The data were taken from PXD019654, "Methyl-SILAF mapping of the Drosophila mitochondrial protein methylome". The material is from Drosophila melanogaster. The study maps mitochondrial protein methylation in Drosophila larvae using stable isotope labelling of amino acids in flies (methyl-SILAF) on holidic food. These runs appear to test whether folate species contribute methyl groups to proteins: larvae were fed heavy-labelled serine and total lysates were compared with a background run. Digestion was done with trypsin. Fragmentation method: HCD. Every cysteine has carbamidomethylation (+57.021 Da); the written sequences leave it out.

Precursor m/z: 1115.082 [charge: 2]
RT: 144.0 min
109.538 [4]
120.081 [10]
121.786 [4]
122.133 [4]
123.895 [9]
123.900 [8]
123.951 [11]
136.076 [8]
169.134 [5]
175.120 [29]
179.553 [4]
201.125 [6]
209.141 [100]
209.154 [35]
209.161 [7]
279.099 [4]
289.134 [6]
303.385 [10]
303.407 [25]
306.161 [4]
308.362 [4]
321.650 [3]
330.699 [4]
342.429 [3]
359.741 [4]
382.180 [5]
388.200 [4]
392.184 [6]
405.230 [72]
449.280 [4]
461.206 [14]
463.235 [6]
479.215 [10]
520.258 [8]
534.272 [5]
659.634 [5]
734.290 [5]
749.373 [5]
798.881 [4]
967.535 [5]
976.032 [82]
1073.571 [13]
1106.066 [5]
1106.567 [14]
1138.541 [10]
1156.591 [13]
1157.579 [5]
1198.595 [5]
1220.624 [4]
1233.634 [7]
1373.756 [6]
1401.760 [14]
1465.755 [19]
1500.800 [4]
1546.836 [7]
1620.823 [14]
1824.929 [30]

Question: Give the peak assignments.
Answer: 976.032 = y(16)^2, 405.230 = y(3), 1824.929 = b(15), 175.120 = y(1), 461.206 = b(4)-H2O, 1106.567 = precursor-NH3^2, 1620.823 = y(13)-NH3, 1073.571 = b(9), 1156.591 = y(9), 120.081 = immonium F, 479.215 = b(4), 136.076 = immonium Y, 520.258 = y(4), 201.125 = internal-IS, 289.134 = y(2)-NH3, 392.184 = b(3), 1106.066 = precursor-H2O^2, 749.373 = b(12)^2, 279.099 = b(2), 306.161 = y(2), 388.200 = y(3)-NH3

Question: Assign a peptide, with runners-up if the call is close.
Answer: {"YDISLPLRDFYNIVDVMR": 0.99}

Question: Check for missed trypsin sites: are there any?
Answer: 1, on the C-terminal side of R8.

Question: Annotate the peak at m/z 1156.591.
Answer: m/z 1156.591 is y(9): the last 9 residues (FYNIVDVMR), charge 1+.